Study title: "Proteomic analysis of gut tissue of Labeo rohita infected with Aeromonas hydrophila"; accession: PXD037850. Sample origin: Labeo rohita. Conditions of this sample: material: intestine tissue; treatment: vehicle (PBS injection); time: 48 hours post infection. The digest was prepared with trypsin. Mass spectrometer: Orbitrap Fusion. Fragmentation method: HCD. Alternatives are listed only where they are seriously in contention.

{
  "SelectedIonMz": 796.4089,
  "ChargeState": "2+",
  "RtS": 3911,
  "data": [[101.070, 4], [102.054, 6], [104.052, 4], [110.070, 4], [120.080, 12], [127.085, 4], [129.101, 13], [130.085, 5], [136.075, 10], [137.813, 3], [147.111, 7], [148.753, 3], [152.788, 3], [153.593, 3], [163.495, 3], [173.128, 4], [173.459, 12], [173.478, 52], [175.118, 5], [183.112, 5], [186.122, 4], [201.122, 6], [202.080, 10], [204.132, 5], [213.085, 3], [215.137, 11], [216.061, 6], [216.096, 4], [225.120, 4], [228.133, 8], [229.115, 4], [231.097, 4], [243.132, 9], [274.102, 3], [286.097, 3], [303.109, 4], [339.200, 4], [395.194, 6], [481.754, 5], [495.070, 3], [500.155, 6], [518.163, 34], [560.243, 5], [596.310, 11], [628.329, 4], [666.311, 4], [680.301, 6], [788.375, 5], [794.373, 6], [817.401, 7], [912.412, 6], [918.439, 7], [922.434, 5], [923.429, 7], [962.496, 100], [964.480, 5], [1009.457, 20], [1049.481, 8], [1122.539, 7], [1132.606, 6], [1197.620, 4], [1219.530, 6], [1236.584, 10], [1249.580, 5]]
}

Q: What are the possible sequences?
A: ELLNLSQQDYVNR
Probability: 99%

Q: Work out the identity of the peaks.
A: 101.070 [Q immonium] | 102.054 [a1] | 136.075 [Y immonium] | 175.118 [y1] | 215.137 [a2] | 225.120 [b2-H2O] | 243.132 [b2] | 666.311 [y5] | 794.373 [y6] | 922.434 [y7] | 1009.457 [y8] | 1122.539 [y9] | 1236.584 [y10]

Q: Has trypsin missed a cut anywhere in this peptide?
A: Missed cleavages: none.

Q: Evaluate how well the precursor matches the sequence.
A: Referenced to the computed m/z of 796.4074, the error is +1.9 ppm.

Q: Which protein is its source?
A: VPS35 endosomal protein-sorting factor-like (ROHU_035977, A0A498NRN3), residues 430 to 442 (shared; other genes: 1).

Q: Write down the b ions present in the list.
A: b2.